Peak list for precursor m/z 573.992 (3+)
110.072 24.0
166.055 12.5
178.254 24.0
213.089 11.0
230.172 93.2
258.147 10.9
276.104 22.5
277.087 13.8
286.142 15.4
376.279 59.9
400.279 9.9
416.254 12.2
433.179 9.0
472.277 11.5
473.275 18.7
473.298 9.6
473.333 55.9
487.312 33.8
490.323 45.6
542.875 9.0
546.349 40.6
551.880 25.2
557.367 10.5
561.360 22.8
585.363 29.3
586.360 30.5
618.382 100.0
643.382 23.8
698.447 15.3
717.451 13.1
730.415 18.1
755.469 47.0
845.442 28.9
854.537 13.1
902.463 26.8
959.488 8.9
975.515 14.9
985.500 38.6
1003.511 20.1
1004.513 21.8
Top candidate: (+229.16)-WGLGSDGTVGANK(+229.16) (99%)
PTMs: a TMT 6/10/11-plex tag on the N-terminus and a TMT 6/10/11-plex tag on K13
Theoretical neutral mass: 1718.9357 Da
Intensity explained: 58%
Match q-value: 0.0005
Observed mass: 1718.954 Da
Cleavage: one end was not made by the enzyme
Order not shown by the fragments: none
Labelled peaks:
  376.279 y1
  490.323 y2
  561.360 y3
  618.382 y4
  717.451 y5
  416.254 b1
  473.275 b2
  586.360 b3
  643.382 b4
  730.415 b5
  845.442 b6
  902.463 b7
  1003.511 b8
  473.298 y2-NH3
  985.500 b8-H2O
  975.515 a8
  258.147 internal-LGS
  230.172 cleaved tag
  1004.513 b8 isotope

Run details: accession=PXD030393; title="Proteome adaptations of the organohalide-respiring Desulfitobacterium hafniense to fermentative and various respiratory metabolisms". The biological source of the sample is Desulfitobacterium hafniense DCB-2. Conditions of this sample: strain: DCB-2; material: cells; extract: OFF-Gel peptide fraction; fraction: 05. Protease used: trypsin. The measurements used Orbitrap Fusion Lumos as the mass spectrometer and HCD for fragmentation.